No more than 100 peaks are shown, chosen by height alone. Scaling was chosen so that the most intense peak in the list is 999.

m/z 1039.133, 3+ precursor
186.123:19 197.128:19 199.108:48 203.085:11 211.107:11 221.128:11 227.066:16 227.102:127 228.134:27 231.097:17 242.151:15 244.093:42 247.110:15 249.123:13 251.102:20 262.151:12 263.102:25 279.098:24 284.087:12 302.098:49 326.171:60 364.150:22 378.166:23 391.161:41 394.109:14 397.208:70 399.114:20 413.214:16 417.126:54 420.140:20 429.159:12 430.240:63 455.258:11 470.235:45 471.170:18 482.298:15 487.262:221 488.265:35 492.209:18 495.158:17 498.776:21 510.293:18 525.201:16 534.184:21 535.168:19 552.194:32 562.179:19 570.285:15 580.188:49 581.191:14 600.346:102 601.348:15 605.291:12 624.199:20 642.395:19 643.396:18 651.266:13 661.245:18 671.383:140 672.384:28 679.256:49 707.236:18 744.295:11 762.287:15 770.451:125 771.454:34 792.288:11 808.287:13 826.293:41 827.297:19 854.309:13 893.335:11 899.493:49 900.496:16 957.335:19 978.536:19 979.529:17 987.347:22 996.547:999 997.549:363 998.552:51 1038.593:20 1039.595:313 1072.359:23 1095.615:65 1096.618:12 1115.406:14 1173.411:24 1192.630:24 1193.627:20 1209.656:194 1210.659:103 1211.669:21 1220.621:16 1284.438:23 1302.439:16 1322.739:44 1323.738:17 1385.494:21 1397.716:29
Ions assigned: 262.151 -> y2, 430.240 -> y4, 487.262 -> y5, 600.346 -> y6, 671.383 -> y7, 770.451 -> y8, 899.493 -> y9, 996.547 -> y10, 498.776 -> y10++, 1095.615 -> y11, 1209.656 -> y12, 1322.739 -> y13, 302.098 -> b3, 417.126 -> b4, 580.188 -> b5, 679.256 -> b6, 826.293 -> b7, 957.335 -> b8, 1072.359 -> b9, 1173.411 -> b10, 1302.439 -> b11, 413.214 -> y4-NH3, 470.235 -> y5-NH3, 978.536 -> y10-H2O, 1192.630 -> y12-NH3, 284.087 -> b3-H2O, 399.114 -> b4-H2O, 562.179 -> b5-H2O, 661.245 -> b6-H2O, 808.287 -> b7-H2O, 893.335 -> b8-CH4SO, 1284.438 -> b11-H2O, 1385.494 -> b12-H2O, 552.194 -> a5, 651.266 -> a6, 197.128 -> int VP, 199.108 -> int PE-CO, 221.128 -> int TF-CO, 227.102 -> int PE, 228.134 -> int IN, 231.097 -> int TE, 242.151 -> int QI, 244.093 -> int DQ, 247.110 -> int VM[+15.9949], 249.123 -> int TF, 251.102 -> int DY-CO, 263.102 -> int FD, 279.098 -> int DY, 326.171 -> int VPE, 364.150 -> int TFD, 378.166 -> int DYV, 391.161 -> int FDQ, 394.109 -> int M[+15.9949]MD, 397.208 -> int PEVA, 455.258 -> int QINV, 492.209 -> int TFDQ, 495.158 -> int M[+15.9949]MDT, 510.293 -> int PEVAI, 525.201 -> int DYVM[+15.9949], 488.265 -> y5 13C, 581.191 -> b5 13C, 601.348 -> y6 13C, 672.384 -> y7 13C, 771.454 -> y8 13C, 827.297 -> b7 13C, 900.496 -> y9 13C, 997.549 -> y10 13C, 998.552 -> y10 13C2, 1096.618 -> y11 13C, 1193.627 -> y12-NH3 13C, 1210.659 -> y12 13C, 1211.669 -> y12 13C2, 1323.738 -> y13 13C
What it could be:
  DGEDYVM[+15.9949]MDTETFDQINVPEVAIGPASR	fairly confident, 90%
  DGEDYVMM[+15.9949]DTETFDQINVPEVAIGPASR	doubtful, 10%
Calculated monoisotopic mass: 3114.3798 Da
Intensity explained: 85%
Bonds covered: 20 of 27
Protein match: Elongation factor P (efp, Q8KG11)
Taxon: Chlorobaculum tepidum
Measured neutral mass: 3114.377 Da
Order taken from the database: D1-E3, T12-Q15, P25-A26, S27-R28

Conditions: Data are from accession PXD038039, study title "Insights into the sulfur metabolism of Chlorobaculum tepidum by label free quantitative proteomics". The origin of the sample is Chlorobaculum tepidum TLS. Recorded for this sample: material: whole cell lysate; time: 20 hours post incubation. The protease here was trypsin. Peptide fragmentation: HCD.